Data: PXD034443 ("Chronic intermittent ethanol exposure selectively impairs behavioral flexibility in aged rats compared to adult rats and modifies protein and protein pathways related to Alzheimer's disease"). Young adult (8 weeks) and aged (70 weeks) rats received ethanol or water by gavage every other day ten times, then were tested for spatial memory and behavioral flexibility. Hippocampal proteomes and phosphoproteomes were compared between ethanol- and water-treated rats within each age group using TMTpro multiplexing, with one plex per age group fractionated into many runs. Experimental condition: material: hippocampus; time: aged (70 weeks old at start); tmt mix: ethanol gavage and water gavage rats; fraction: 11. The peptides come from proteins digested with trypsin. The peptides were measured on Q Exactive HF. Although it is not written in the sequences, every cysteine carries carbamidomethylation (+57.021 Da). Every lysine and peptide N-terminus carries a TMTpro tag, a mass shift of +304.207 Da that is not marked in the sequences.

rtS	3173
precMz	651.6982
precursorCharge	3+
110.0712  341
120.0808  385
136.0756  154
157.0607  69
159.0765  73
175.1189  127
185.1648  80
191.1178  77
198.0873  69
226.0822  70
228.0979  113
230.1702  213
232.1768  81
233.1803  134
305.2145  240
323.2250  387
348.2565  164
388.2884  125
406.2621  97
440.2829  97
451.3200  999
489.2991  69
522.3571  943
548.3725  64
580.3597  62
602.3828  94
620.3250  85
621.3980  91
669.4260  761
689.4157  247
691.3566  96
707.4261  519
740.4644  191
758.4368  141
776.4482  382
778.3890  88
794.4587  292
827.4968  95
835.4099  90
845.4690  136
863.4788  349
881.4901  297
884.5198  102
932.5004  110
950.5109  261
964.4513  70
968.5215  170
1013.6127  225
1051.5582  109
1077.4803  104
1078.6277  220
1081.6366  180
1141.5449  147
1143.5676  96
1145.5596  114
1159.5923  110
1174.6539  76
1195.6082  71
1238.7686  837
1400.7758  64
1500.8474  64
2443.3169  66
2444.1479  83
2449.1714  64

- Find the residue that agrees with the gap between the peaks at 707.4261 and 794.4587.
  Observed difference: 87.0326. Matching residue: serine (S). Residue mass: 87.0320.

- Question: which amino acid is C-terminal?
  Lysine, symbol K.

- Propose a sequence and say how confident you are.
  TTLSSSSTGSAFAK (99%)

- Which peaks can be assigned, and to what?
  120.08 immonium F | 159.08 internal TG | 305.21 tag ion | 406.26 b1 | 451.32 y1 | 489.30 b2-H2O | 522.36 y2 | 602.38 b3-H2O | 669.43 y3 | 689.42 b4-H2O | 707.43 b4 | 740.46 y4 | 776.45 b5-H2O | 794.46 b5 | 827.50 y5 | 863.48 b6-H2O | 881.49 b6 | 884.52 y6 | 950.51 b7-H2O | 968.52 b7 | 1051.56 b8-H2O | 1195.61 b10-H2O

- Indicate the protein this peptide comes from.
  Mitochondrial antiviral-signaling protein (Mavs, Q66HG9), residues 250 to 263.

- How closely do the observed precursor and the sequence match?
  The error is +0.8 ppm, given a calculated m/z of 651.6977.

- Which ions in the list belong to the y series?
  y1, y2, y3, y4, y5 and y6.